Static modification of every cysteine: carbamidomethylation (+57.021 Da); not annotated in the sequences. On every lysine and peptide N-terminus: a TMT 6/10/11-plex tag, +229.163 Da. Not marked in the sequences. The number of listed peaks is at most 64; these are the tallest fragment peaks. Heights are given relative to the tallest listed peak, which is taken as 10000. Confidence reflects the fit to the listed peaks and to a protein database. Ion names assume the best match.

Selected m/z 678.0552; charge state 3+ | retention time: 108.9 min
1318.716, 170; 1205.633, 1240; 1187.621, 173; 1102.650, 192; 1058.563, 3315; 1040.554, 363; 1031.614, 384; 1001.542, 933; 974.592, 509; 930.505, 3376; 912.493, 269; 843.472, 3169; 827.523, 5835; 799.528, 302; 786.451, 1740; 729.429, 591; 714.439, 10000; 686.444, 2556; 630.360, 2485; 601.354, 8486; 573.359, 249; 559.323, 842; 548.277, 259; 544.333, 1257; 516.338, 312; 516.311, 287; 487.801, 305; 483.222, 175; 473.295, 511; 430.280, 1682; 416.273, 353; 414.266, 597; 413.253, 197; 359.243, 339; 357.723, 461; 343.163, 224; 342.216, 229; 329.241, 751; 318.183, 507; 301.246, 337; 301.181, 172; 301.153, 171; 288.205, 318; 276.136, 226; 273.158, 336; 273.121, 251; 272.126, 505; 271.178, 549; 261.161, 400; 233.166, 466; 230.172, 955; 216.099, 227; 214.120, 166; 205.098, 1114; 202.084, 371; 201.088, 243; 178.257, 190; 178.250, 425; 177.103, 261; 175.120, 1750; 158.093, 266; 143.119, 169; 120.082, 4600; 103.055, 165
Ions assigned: 175.120 y1 +R | 288.205 y2 +L | 359.243 y3 +A | 430.280 y4 +A | 559.323 y5 +E | 630.360 y6 +A | 729.429 y7 +V | 786.451 y8 +G | 843.472 y9 +G | 930.505 y10 +S | 1001.542 y11 +A | 1058.563 y12 +G | 1205.633 y13 +F | 1318.716 y14 +L | 329.241 b1 +V | 416.273 b2 +S | 473.295 b3 +G | 544.333 b4 +A | 601.354 b5 +G | 714.439 b6 +I | 827.523 b7 +L | 974.592 b8 +F | 1031.614 b9 +G | 1102.650 b10 +A | 158.093 y1-17 | 271.178 y2-17 | 342.216 y3-17 | 413.253 y4-17 | 912.493 y10-18 | 1040.554 y12-18 | 1187.621 y13-18 | 301.246 a1 | 516.338 a4 | 573.359 a5 | 686.444 a6 | 799.528 a7 | 177.103 int. FG-28 | 201.088 int. AE | 202.084 int. SGG | 205.098 int. FG | 214.120 int. GGV | 216.099 int. SGA | 233.166 int. LF-28 | 261.161 int. LF | 272.126 int. AEA | 273.121 int. SGAG | 276.136 int. FGA | 301.153 int. SGGV | 318.183 int. LFG | 343.163 int. AEAA | 120.082 immonium F | 230.172 tag ion
Assignment: VSGAGILFGASGGVAEAALR 99%
Calculated mass: 2031.1316 Da
Share of listed intensity explained: 95%
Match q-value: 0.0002
Source protein: Hydrogenase, Fe-only (Dhaf_2037, B8FRF9)
Protein positions: 891-910
Species: Desulfitobacterium hafniense
Observed mass: 2031.144 Da
Order not fixed by the main ion series: none

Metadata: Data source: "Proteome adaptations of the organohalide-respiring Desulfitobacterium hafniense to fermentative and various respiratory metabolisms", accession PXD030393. The sample under study is from Desulfitobacterium hafniense DCB-2. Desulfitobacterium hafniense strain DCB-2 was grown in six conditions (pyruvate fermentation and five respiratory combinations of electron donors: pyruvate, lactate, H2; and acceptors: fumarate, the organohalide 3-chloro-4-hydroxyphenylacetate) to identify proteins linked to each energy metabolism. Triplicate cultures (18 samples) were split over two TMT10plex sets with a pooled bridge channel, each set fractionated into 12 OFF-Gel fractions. Cell pellets sonicated, SDS-solubilised, FASP digestion with Lys-C/trypsin, TMT10plex labelling, pooled, OFF-Gel fractionation into 12 fractions; nano RP C18 LC on Orbitrap Fusion Lumos, top-speed DDA with HCD. Sample details: strain: DCB-2; material: cells; extract: OFF-Gel peptide fraction; fraction: 07. The proteins had been digested by trypsin. Fragmentation by HCD; spectra measured on Orbitrap Fusion Lumos.